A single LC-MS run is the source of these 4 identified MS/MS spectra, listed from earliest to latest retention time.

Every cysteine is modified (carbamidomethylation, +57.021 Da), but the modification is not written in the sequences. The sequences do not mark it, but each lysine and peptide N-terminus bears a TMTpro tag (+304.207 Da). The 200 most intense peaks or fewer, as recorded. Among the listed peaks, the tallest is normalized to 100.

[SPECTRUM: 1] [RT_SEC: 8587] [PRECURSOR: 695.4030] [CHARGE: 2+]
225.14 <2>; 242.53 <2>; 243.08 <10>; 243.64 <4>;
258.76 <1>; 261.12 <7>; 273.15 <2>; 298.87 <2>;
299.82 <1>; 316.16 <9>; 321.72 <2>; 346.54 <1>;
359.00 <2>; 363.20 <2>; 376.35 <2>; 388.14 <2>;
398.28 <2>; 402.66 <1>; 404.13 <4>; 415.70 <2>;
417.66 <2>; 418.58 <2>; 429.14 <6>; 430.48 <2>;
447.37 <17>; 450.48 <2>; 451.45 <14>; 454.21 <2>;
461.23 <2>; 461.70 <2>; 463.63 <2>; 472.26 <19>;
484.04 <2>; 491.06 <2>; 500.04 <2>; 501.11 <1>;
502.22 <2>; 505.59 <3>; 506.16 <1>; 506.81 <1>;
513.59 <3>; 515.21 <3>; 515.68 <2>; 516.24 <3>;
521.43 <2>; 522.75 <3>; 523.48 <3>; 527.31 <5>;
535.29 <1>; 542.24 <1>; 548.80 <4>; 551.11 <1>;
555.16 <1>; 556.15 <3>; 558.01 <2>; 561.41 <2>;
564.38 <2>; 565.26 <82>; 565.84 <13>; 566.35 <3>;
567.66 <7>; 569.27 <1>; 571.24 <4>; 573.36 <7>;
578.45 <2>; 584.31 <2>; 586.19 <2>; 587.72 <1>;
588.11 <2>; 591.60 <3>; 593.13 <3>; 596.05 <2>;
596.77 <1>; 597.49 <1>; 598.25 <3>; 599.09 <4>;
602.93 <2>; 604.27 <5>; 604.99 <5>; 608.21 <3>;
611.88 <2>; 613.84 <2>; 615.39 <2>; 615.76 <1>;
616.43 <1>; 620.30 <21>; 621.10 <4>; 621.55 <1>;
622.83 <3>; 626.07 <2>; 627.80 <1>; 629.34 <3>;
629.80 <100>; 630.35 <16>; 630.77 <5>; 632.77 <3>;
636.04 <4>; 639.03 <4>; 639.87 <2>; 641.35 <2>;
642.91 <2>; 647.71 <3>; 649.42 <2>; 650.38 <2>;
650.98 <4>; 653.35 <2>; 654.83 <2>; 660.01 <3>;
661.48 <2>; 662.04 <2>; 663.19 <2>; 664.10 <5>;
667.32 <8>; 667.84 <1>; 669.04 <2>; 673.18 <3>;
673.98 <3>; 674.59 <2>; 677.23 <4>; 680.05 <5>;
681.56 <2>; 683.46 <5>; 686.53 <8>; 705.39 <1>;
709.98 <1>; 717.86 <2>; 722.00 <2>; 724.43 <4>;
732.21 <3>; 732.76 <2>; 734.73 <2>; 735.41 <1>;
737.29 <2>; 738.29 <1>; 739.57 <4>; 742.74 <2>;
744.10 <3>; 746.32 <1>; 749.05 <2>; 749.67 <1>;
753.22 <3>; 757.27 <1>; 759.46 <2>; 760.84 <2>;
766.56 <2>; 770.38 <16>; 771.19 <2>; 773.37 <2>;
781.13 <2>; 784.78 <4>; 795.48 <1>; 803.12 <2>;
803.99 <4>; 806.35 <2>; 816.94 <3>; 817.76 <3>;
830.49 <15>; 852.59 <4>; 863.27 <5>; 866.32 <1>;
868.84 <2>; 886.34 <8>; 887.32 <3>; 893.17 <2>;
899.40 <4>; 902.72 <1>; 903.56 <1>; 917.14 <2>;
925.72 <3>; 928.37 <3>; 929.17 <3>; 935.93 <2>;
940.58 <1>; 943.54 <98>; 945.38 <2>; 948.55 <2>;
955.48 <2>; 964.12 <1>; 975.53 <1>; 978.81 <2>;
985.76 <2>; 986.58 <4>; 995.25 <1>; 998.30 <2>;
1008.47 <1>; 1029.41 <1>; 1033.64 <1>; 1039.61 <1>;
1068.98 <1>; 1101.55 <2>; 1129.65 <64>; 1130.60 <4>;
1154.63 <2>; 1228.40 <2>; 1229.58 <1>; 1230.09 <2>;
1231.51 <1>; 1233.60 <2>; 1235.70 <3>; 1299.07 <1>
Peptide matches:
  VSEPLLWEL | 99%
PTMs: only the fixed ones; Bonds covered: 6 of 8; Order not shown by the fragments: P4-L5, E8-L9
Identified fragments:
- y2-18, 243.08
- y2, 261.12
- y3-18, 429.14
- y3, 447.37
- b3, 620.30
- b3 iso1, 621.10
- y6, 770.38
- y6 iso1, 771.19
- b5, 830.49
- y7, 899.40
- b6, 943.54
- y8, 986.58
- b7, 1129.65
- b7 iso1, 1130.60

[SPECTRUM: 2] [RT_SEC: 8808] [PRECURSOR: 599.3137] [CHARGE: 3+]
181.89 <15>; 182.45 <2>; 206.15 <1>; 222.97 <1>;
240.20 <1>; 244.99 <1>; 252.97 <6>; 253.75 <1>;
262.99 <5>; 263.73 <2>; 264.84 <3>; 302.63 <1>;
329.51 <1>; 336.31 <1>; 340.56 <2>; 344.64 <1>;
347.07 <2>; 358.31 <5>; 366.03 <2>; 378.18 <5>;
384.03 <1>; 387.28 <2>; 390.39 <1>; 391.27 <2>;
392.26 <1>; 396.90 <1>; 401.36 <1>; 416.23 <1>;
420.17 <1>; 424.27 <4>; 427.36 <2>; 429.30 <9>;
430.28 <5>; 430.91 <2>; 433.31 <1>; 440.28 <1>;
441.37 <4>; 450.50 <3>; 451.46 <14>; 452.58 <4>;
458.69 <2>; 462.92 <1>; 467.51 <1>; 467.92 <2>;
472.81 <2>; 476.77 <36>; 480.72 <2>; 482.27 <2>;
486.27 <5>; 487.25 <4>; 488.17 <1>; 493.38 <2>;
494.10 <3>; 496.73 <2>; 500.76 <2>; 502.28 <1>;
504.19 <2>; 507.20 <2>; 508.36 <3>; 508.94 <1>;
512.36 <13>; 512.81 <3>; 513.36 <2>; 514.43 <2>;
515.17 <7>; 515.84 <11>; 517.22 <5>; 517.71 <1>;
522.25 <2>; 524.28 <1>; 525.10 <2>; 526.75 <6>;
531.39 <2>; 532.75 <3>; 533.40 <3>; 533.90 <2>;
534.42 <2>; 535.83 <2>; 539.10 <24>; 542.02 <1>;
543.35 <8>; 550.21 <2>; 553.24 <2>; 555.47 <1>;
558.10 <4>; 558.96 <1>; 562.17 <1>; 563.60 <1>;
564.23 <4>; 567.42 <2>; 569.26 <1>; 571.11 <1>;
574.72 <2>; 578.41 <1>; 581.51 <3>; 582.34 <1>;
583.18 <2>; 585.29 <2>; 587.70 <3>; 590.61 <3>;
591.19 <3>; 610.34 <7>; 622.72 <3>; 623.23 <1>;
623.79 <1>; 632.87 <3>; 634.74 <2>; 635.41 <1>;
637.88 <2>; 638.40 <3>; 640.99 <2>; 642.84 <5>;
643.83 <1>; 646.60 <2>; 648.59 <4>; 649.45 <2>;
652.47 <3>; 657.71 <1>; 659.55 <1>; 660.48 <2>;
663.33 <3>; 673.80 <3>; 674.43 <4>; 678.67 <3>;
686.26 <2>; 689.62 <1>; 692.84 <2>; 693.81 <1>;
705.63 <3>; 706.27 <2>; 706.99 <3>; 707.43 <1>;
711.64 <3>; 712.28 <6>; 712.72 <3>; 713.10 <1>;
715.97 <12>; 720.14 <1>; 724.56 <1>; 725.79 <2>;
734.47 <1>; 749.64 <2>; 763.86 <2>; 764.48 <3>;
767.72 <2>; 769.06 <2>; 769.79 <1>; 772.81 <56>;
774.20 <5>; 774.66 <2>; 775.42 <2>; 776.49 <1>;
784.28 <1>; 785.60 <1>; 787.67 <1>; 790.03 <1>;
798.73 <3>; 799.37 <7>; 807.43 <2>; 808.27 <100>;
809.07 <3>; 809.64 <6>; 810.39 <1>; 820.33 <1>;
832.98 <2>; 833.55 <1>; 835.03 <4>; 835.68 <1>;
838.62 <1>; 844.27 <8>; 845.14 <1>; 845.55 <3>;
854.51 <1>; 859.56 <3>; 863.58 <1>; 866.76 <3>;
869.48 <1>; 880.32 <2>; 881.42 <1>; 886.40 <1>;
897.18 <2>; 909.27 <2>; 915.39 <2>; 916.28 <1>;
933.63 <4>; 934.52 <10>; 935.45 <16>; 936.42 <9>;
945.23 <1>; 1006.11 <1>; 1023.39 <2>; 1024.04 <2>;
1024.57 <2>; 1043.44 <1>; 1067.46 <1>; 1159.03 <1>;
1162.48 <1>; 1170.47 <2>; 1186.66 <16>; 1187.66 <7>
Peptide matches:
  LSFDNAAYPFLAY | 90%
PTMs: only the fixed ones; Bonds covered: 6 of 12; Order not shown by the fragments: L1-A6, P9-F10
Identified fragments:
- y1, 181.89
- y2, 252.97
- b6^2, 476.77
- b7^2, 512.36
- y5, 610.34
- b10^2, 715.97
- b11^2, 772.81
- b12^2, 808.27
- y7, 844.27
- y7 iso1, 845.14
- b6-18, 934.52
- b6-17, 935.45
- b6-17 iso1, 936.42
- b7, 1023.39
- b8, 1186.66
- b8 iso1, 1187.66

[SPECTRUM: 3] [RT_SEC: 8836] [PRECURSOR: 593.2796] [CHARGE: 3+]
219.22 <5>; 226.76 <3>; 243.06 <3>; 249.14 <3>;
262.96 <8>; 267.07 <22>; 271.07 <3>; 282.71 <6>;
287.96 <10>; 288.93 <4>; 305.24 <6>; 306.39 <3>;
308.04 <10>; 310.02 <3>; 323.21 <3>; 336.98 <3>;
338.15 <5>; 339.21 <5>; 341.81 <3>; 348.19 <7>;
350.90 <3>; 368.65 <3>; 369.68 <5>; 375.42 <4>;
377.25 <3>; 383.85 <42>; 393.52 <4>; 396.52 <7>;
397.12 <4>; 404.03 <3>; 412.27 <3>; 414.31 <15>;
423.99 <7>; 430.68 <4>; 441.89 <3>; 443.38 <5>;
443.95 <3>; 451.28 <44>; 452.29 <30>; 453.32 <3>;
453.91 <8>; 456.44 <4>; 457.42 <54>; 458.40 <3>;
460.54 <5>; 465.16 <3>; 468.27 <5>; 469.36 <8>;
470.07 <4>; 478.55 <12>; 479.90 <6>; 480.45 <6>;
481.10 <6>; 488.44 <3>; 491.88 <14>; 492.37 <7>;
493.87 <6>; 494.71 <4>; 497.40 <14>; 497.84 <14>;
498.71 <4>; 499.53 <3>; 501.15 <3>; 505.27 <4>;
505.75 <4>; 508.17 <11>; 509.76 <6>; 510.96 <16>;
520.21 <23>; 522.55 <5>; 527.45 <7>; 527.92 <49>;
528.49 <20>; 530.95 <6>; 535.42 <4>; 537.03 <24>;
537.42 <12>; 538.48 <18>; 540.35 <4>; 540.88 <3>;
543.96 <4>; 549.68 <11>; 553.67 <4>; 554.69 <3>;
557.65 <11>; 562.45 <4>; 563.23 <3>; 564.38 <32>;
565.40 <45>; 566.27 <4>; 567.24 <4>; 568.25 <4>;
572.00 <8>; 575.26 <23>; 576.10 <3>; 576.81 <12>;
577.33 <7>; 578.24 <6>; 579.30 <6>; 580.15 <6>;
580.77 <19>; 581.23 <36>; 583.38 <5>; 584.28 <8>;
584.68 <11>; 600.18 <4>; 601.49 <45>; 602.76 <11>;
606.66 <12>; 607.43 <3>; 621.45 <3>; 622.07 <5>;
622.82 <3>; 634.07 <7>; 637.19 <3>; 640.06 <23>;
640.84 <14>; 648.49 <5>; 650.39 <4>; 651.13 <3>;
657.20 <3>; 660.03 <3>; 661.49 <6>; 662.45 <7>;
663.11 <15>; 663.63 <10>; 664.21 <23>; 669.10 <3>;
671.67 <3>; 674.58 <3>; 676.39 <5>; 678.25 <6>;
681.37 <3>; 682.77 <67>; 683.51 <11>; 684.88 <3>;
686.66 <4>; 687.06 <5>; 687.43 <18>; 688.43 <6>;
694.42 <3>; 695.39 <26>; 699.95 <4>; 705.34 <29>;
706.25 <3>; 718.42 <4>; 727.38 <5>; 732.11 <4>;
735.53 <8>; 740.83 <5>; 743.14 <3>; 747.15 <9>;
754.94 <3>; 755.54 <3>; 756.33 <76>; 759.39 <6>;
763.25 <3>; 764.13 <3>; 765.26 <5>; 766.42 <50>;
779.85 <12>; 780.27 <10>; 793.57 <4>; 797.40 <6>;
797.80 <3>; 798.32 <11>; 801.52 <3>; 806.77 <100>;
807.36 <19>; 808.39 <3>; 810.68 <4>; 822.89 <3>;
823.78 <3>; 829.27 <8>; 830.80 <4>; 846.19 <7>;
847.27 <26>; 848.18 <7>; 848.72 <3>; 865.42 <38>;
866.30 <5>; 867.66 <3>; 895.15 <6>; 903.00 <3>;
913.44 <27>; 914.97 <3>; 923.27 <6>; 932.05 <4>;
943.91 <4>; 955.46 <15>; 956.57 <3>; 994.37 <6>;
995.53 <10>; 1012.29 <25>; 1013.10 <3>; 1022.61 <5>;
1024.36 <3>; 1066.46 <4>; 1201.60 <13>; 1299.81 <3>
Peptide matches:
  FQDAFCGAYFTF | 99%
PTMs: only the fixed ones; Bonds covered: 8 of 11; Order not shown by the fragments: F1-D3, G7-A8
Identified fragments:
- y2, 267.07
- b4^2, 383.85
- y3, 414.31
- b5^2, 457.42
- b6-18^2, 528.49
- b6^2, 537.42
- y4, 577.33
- b8^2, 601.49
- b9^2, 682.77
- b3, 695.39
- y6, 705.34
- y6 iso1, 706.25
- b10^2, 756.33
- b4, 766.42
- b11^2, 806.77
- y7, 865.42
- y7 iso1, 866.30
- b5, 913.44
- y8, 1012.29
- y8 iso1, 1013.10
- b8, 1201.60

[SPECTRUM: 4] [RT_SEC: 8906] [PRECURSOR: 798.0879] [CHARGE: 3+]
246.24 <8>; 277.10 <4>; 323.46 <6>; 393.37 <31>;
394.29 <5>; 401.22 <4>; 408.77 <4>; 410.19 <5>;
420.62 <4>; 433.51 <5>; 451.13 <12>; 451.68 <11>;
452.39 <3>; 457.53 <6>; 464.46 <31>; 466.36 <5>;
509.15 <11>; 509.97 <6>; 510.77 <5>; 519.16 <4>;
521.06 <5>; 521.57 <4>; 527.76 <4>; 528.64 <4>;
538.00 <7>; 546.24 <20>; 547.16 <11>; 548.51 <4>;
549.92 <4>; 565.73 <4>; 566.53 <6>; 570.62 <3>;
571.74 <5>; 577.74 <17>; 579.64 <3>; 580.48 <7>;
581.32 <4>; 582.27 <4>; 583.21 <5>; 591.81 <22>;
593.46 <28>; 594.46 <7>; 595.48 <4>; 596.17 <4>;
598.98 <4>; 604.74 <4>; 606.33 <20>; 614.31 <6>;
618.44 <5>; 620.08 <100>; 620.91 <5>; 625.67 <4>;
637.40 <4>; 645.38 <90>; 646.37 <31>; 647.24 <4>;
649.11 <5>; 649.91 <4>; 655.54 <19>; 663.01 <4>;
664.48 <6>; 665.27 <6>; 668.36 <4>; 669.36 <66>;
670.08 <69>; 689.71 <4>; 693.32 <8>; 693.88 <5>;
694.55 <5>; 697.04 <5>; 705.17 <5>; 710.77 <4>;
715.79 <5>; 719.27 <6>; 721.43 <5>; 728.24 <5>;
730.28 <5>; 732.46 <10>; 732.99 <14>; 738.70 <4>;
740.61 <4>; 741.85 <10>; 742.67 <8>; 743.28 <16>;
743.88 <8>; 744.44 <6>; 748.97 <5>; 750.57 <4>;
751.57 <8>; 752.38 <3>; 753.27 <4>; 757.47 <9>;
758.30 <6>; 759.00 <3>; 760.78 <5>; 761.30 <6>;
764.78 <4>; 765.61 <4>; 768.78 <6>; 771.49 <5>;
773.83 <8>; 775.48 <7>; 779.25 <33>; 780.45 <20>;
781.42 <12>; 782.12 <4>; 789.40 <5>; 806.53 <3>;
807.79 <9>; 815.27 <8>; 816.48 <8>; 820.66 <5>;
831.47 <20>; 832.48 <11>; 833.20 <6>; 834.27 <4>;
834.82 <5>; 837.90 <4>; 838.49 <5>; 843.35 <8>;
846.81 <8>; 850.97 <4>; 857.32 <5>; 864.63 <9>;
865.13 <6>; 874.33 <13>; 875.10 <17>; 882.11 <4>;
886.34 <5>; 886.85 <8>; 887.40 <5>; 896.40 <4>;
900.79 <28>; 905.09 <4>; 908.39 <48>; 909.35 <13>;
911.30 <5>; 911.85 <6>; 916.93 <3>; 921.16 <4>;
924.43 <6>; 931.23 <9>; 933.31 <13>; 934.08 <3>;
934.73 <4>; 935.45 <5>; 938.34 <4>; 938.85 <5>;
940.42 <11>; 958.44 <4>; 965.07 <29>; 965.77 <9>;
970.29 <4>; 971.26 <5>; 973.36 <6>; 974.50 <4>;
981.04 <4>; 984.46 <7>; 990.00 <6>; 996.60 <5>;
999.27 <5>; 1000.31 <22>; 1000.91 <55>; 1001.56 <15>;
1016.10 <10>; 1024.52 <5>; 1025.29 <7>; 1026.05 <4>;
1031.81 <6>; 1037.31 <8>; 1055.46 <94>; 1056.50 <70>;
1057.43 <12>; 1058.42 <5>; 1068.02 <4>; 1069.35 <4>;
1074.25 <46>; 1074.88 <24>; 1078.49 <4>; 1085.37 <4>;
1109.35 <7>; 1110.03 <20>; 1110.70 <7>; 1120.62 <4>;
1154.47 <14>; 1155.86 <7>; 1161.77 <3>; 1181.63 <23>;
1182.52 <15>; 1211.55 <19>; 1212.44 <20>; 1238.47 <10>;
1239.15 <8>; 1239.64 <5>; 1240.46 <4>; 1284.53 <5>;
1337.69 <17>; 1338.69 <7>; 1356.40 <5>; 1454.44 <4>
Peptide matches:
  QIVWN[-17.0265]GPVGVFEWEAFAR | 85%
  something unlisted | 15%
PTMs: ammonia loss on N5; Bonds covered: 14 of 17; Order not shown by the fragments: Q1-I2, G6-V8
Identified fragments:
- y2, 246.24
- y3, 393.37
- y3 iso1, 394.29
- b2, 546.24
- y9^2, 577.74
- y10^2, 606.33
- b9^2, 620.08
- b3, 645.38
- b3 iso1, 646.37
- b10^2, 669.36
- y13^2, 732.99
- y6, 779.25
- b4, 831.47
- b4 iso1, 832.48
- y15^2, 874.33
- b13^2, 900.79
- y7, 908.39
- y7 iso1, 909.35
- b14^2, 965.07
- b15^2, 1000.91
- y8, 1055.46
- y8 iso1, 1056.50
- b16^2, 1074.25
- b17^2, 1110.03
- y9, 1154.47
- b8, 1181.63
- b8 iso1, 1182.52
- y10, 1211.55
- b10, 1337.69
- b10 iso1, 1338.69

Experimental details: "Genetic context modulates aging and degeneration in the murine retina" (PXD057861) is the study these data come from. Material from Mus musculus was analysed. The sample: material: retina; mixed conditions: nine mouse strains at 4, 12 and 18 months, both sexes, plus pooled carrier channel. Proteins were proteolysed with trypsin. Setup: Orbitrap Eclipse, CID. The fragment scans are low resolution (about ±0.5 m/z).